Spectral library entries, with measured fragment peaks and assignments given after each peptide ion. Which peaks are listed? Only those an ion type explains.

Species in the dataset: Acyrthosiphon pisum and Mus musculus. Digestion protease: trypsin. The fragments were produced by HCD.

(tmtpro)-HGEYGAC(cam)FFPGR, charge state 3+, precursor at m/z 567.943
110.071 [55] <immonium H>
112.087 [7] <immonium R-NH3>
120.081 [49] <immonium F>
136.076 [100] <immonium Y>
155.082 [7] <internal-PG>
158.092 [10] <y(1)-NH3>
175.119 [43] <y(1)>
221.092 [8] <internal-YG>
221.640 [71] <b(1)^2>
232.075 [7] <internal-AC(cam)>
232.141 [7] <y(2)>
250.151 [49] <b(2)^2>
280.112 [18] <internal-C(cam)F-CO>
289.097 [9] <internal-GAC(cam)>
305.215 [22] <intact tag>
308.107 [11] <internal-C(cam)F>
312.167 [43] <y(5)^2>
314.673 [76] <b(3)^2>
329.193 [66] <y(3)>
387.199 [7] <b(4)-H2O^2>
396.204 [20] <b(4)^2>
414.279 [18] <a(1)>
415.710 [8] <b(5)-H2O^2>
424.715 [67] <b(5)^2>
442.274 [38] <b(1)>
459.235 [9] <y(4)-NH3>
460.234 [18] <b(6)^2>
476.262 [54] <y(4)>
499.295 [26] <b(2)>
600.343 [19] <a(3)>
623.330 [72] <y(5)>
628.338 [65] <b(3)>
763.406 [6] <a(4)>
766.335 [6] <y(6)-NH3>
783.361 [74] <y(6)>
791.401 [10] <b(4)>
848.422 [18] <b(5)>
854.398 [30] <y(7)>
891.465 [7] <a(6)>
911.420 [75] <y(8)>
919.459 [16] <b(6)>
1074.483 [28] <y(9)>
1260.548 [10] <y(11)>
Estimated probability: 99%

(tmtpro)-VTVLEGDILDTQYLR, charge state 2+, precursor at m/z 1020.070
136.076 [8] <immonium Y>
158.092 [3] <y(1)-NH3>
175.119 [25] <y(1)>
230.113 [3] <internal-TQ>
271.177 [2] <y(2)-NH3>
288.203 [5] <y(2)>
305.214 [16] <intact tag>
376.288 [21] <a(1)>
404.283 [44] <b(1)>
434.238 [4] <y(3)-NH3>
451.267 [3] <y(3)>
487.320 [3] <b(2)-H2O>
505.331 [26] <b(2)>
576.404 [6] <a(3)>
579.325 [4] <y(4)>
586.389 [7] <b(3)-H2O>
604.399 [25] <b(3)>
662.365 [2] <y(5)-H2O>
680.373 [100] <y(5)>
717.483 [20] <b(4)>
778.374 [3] <y(6)-NH3>
795.399 [8] <y(6)>
846.526 [15] <b(5)>
908.484 [7] <y(7)>
1011.066 [7] <parent-H2O^2>
1131.659 [10] <b(8)>
1136.596 [4] <y(9)>
1193.617 [31] <y(10)>
1244.743 [4] <b(9)>
1304.647 [3] <y(11)-H2O>
1322.659 [19] <y(11)>
1359.770 [11] <b(10)>
1435.743 [26] <y(12)>
1534.811 [11] <y(13)>
1635.859 [31] <y(14)>
1734.927 [3] <b(13)-NH3>
Estimated probability: 99%